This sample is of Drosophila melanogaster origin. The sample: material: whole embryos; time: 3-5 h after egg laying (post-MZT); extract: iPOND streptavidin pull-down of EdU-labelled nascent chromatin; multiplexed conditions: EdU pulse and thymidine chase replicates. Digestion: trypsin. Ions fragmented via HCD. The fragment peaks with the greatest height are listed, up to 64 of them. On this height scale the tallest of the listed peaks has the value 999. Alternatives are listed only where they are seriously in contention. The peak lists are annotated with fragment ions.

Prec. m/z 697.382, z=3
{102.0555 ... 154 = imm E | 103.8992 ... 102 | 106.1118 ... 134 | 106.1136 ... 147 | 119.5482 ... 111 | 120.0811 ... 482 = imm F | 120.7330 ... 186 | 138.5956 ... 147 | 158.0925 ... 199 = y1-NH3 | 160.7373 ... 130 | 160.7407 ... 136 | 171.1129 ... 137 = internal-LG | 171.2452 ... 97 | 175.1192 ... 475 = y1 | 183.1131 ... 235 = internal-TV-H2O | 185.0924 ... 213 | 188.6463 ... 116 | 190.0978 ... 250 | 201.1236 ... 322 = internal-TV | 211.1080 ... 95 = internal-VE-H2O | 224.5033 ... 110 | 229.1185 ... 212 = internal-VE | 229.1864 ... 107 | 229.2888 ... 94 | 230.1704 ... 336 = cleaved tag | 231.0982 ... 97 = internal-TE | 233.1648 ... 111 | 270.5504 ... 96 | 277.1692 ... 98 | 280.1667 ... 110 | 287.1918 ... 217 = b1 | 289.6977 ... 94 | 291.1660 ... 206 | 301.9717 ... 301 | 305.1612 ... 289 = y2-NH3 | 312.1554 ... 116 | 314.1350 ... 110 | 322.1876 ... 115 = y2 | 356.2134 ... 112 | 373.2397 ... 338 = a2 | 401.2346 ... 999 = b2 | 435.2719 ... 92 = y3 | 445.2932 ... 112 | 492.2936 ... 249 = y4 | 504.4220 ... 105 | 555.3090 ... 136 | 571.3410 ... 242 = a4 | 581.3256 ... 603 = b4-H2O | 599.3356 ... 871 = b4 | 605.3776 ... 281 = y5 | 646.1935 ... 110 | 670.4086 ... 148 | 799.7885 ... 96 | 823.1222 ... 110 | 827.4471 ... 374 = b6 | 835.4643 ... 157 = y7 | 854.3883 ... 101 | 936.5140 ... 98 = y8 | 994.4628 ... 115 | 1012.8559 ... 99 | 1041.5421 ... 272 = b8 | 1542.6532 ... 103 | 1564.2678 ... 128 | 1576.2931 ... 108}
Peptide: [TMT6plex]-GNPTVEVDLTTELGLFR
How sure: 99%
Could also be: -
Mods: a TMT 6/10/11-plex tag on the N-terminus
Formula: C90[13C]4H153N22[15N]O30
Matched intensity: 62%
Backbone bonds with an ion: 12 of 16
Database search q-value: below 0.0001
Source protein: Enolase (Eno, P15007)
Measured neutral mass: 2089.124 Da